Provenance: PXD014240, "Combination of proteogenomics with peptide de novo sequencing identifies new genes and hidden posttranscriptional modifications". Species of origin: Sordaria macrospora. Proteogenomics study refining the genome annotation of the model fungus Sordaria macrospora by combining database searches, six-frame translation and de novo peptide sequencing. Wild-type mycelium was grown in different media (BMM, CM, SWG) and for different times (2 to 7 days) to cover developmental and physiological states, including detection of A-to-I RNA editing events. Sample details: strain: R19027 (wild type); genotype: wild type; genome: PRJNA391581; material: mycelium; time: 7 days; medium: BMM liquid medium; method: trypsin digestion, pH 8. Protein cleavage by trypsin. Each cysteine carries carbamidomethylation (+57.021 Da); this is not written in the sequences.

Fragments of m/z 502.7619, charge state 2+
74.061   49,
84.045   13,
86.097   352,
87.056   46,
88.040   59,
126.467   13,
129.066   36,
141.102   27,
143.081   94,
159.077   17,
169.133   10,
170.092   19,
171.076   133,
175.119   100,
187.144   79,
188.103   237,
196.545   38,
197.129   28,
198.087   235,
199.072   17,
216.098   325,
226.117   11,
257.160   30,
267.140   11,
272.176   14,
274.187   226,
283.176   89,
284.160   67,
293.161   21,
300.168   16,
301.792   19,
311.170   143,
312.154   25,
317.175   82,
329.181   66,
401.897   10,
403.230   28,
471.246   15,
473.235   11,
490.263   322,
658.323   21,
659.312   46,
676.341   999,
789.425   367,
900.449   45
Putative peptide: NTIWSQ(+0.98)VR
Probability correct: 99%
Calculated mass: 1003.5087 Da
Error: +0.5 ppm
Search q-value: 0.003
Residues the ladder does not order: N1-T2
Assigned peaks:
  74.061 immonium T
  86.097 immonium L/I
  87.056 a1
  175.119 y1
  188.103 a2
  198.087 b2-H2O
  199.072 b2-NH3
  216.098 b2
  257.160 y2-NH3
  274.187 y2
  311.170 b3-H2O
  312.154 b3-NH3
  329.181 b3
  403.230 y3
  473.235 y4-NH3
  490.263 y4
  659.312 y5-NH3
  676.341 y5
  789.425 y6